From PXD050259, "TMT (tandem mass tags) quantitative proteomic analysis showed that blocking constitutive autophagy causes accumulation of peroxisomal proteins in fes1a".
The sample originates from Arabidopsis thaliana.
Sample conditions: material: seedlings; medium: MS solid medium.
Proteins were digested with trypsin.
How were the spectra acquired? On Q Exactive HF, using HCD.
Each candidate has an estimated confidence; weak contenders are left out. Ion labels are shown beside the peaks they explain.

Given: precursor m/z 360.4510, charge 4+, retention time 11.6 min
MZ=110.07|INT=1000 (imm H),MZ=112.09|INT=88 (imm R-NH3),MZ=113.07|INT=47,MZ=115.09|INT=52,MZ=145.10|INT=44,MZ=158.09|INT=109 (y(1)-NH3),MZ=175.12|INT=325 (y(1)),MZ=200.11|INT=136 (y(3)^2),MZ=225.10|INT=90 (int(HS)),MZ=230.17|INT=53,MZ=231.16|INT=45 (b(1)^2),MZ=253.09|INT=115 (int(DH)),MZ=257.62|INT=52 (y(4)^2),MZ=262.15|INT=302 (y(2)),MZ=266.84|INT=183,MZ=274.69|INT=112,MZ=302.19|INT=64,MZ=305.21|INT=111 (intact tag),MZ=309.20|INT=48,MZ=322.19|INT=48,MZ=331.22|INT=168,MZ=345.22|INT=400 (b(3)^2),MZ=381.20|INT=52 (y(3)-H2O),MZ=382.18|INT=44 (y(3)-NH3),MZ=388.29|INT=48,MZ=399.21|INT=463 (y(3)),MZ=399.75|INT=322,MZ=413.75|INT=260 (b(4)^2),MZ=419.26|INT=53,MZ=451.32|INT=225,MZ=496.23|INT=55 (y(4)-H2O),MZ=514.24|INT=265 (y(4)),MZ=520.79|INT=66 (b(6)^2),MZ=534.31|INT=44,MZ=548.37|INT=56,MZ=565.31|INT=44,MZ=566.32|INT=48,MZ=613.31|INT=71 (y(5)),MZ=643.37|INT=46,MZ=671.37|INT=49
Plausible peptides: {"[TMTpro]-RVEHVDHSR": "99%"}
Mods: a TMTpro tag on the N-terminus
Molecular formula: C54[13C]7H100N20[15N]2O18
Theoretical neutral mass: 1437.7761 Da
Precursor mass error: -0.9 ppm
Explained intensity: 70%
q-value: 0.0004
Observed mass: 1437.775 Da
Stretches of unproven order: V2-E3